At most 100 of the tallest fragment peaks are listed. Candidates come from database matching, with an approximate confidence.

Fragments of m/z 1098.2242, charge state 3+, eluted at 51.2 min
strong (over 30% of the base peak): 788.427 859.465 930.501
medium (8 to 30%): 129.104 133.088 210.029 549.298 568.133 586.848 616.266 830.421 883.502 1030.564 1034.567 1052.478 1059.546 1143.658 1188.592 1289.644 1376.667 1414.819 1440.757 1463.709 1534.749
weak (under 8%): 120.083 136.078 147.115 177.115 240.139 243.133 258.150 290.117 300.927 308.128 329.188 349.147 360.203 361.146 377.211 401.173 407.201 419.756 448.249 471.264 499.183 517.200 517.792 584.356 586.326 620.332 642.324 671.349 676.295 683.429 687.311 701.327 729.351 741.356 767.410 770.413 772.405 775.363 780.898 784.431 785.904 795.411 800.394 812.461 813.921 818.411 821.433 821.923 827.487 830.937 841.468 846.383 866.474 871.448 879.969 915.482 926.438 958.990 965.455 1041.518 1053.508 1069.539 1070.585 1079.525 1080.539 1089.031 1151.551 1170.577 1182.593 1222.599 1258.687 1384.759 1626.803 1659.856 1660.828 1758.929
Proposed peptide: VLKENVEAFLN[Deamidated]GDSAAVASSTEEAAPAATATEK (98%)
PTMs: deamidation on N11 | Molecular formula: C140H226N36O55 | Calculated monoisotopic mass: 3291.5994 Da | Explained intensity: 56% | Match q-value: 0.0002 | Observed mass: 3291.651 Da | Order not shown by the fragments: V1-N5, V6-E7, G12-A16, P26-A27, T31-E32
Peak identities:
788.427 → y8
859.465 → y9
930.501 → y10
1059.546 → y11
1188.592 → y12
1463.709 → y15
1289.644 → y13
1143.658 → b10
1534.749 → y16
1376.667 → y14
549.298 → y5
883.502 → b8
1030.564 → b9
129.104 → y1-H2O
830.421 → b16^2+
448.249 → y4
377.211 → y3
812.461 → b7
620.332 → y6
879.969 → b17^2+
1258.687 → b11
1659.856 → b16
147.115 → y1
866.474 → b8-NH3
120.083 → immonium F
1758.929 → b17
770.413 → y8-H2O
471.264 → int KENV
785.904 → b15-H2O^2+
258.150 → y2-H2O
240.139 → int AAP
871.448 → b17-NH3^2+
821.923 → b16-NH3^2+
958.990 → b19^2+
584.356 → b5
329.188 → int SAAV
401.173 → int LN[Deamidated]GD
1170.577 → y12-H2O
915.482 → b18^2+

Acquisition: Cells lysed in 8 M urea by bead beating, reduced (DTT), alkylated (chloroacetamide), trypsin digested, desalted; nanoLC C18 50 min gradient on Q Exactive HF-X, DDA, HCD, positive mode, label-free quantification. Conditions of this sample: material: bacterial cells; medium: meat simulation medium; time: exponential growth phase. Digestion enzyme: trypsin. Fragmentation: HCD; instrument: Q Exactive HF-X.